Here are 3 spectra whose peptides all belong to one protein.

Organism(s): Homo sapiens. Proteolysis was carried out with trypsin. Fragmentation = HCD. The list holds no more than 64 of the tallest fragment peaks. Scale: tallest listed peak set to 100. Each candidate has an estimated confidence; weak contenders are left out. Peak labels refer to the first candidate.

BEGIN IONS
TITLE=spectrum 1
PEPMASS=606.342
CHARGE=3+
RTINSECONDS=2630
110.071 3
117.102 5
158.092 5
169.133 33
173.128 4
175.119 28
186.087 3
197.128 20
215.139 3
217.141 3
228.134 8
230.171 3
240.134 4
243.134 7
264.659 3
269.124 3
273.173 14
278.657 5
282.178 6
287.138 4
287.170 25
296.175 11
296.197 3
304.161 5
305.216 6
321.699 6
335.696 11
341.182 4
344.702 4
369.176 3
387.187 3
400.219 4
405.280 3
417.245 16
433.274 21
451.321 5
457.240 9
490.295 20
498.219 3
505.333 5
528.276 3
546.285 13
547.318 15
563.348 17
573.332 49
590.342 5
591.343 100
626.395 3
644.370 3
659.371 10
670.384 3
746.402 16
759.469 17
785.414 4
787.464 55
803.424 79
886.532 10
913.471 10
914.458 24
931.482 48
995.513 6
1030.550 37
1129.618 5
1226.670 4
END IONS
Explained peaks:
ion	m/z
b3	591.343
y7	803.424
b5	787.464
b3-H2O	573.332
y8	931.482
y9	1030.550
int(PV-CO)	169.133
y1	175.119
y8-NH3	914.458
b1	433.274
b2	490.295
int(PV)	197.128
a5	759.469
a3	563.348
y6	746.402
y3	417.245
y4	546.285
y8-H2O	913.471
y5	659.371
b6	886.532
y8-H2O++	457.240
int(VQ)	228.134
int(LE)	243.134
intact tag	305.216
y10	1129.618
y1-NH3	158.092
y2	304.161
y11	1226.670
y3-NH3	400.219
y7-H2O	785.414
y2-NH3	287.138
int(PVV)	296.197
b4-H2O	670.384
int(QG)	186.087
int(GSLE)	387.187
y4-H2O	528.276
a1	405.280
int(LE-CO)	215.139
ID: [+304.2071]-QGTPVVQGSLELER (0.99)

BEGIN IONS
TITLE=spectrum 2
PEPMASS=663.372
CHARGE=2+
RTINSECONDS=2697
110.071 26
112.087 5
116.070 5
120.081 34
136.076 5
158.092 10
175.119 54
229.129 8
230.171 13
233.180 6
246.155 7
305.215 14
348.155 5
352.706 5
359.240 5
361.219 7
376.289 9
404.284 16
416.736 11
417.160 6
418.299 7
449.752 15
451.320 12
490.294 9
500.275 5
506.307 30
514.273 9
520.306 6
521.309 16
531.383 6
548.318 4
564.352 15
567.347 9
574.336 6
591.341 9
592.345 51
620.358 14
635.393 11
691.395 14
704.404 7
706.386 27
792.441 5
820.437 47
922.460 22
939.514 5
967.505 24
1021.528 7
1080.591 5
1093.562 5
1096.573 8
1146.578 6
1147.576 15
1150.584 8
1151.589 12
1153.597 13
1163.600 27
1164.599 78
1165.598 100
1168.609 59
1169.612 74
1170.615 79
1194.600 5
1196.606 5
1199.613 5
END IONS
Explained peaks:
ion	m/z
y1	175.119
b5	820.437
imm. F	120.081
y4	506.307
y6	706.386
b6	967.505
y8	922.460
b1	404.284
intact tag	305.215
b3	620.358
b4	691.395
y1-NH3	158.092
a1	376.289
y2-NH3	229.129
y2	246.155
int(SEAE)	417.160
imm. R-NH3	112.087
b7	1080.591
a6	939.514
int(AEF)	348.155
y3	359.240
a5	792.441
ID: [+304.2071]-VSEAEFLAR (0.99)

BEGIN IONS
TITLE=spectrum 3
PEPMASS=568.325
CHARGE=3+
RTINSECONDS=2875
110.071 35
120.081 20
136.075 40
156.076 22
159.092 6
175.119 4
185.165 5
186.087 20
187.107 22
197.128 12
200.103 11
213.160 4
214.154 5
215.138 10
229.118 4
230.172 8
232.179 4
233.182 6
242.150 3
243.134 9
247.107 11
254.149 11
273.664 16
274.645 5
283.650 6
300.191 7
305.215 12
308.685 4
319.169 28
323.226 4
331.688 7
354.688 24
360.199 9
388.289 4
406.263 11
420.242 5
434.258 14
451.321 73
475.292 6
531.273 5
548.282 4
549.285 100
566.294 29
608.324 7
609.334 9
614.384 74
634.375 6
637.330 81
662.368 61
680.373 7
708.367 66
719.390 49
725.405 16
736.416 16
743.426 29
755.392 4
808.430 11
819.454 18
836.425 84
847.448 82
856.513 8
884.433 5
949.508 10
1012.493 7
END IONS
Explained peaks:
ion	m/z
b2	549.285
b5	847.448
y2	614.384
y1	451.321
b3	662.368
b4	719.390
imm. Y	136.075
y3	743.426
int(GQ)	186.087
a5	819.454
b1	434.258
intact tag	305.215
a1	406.263
int(LE-CO)	215.138
int(LE)	243.134
y4	856.513
a3	634.375
int(QL-CO)	214.154
y4-NH3++	420.242
b2-H2O	531.273
int(DL)	229.118
int(QL)	242.150
ID: [+304.2071]-EDLGQLEYK[+304.2071] (0.90)

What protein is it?
Transcription termination factor 4, mitochondrial (MTERF4, Q7Z6M4).

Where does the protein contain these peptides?
QGTPVVQGSLELER (81-94), EDLGQLEYK (225-233), VSEAEFLAR (296-304).

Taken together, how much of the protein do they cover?
32 of its 381 residues (8%).